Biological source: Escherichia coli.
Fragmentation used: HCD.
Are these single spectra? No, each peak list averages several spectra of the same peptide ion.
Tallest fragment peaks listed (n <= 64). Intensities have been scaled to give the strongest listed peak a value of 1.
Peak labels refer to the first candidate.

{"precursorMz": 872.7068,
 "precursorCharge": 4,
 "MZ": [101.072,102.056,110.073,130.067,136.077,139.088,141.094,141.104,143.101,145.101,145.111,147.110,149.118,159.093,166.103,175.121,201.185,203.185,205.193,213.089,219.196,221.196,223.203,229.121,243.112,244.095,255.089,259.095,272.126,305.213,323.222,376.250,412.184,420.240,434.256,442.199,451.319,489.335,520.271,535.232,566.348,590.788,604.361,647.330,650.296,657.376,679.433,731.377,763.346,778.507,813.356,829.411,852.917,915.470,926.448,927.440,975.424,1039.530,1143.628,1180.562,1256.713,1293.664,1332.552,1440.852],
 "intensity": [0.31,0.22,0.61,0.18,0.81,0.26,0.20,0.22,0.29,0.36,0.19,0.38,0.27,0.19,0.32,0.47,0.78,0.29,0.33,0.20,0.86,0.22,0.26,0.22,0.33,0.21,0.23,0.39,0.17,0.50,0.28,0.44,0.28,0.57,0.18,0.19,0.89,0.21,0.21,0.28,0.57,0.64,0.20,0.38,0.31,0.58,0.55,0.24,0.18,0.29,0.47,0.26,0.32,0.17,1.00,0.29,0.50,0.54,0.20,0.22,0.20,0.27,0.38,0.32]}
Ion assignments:
- 451.319: y1 +K[iTRAQ8plex]
- 566.348: y2 +D
- 679.433: y3 +I
- 778.507: y4 +V
- 420.240: b1 +[iTRAQ8plex]-N[Deamidated]
- 650.296: b3 +DD
- 813.356: b4 +Y
- 926.448: b5 +L
- 1039.530: b6 +I
- 442.199: internal-PTNE
- 101.072: imm. Q
- 102.056: imm. E
- 136.077: imm. Y
- 305.213: whole tag
- 927.440: b5 M+1
Candidates:
- [iTRAQ8plex]-N[Deamidated]DDYLILDAVNNQVYVNPTNEVIDK[iTRAQ8plex] (fairly confident)
Modified residues: an iTRAQ 8-plex tag on the N-terminus, deamidation on N1 and an iTRAQ 8-plex tag on K25 | Formula: C140[13C]14H243N37[15N]2O52 | Explained intensity: 33% | Organism: Escherichia coli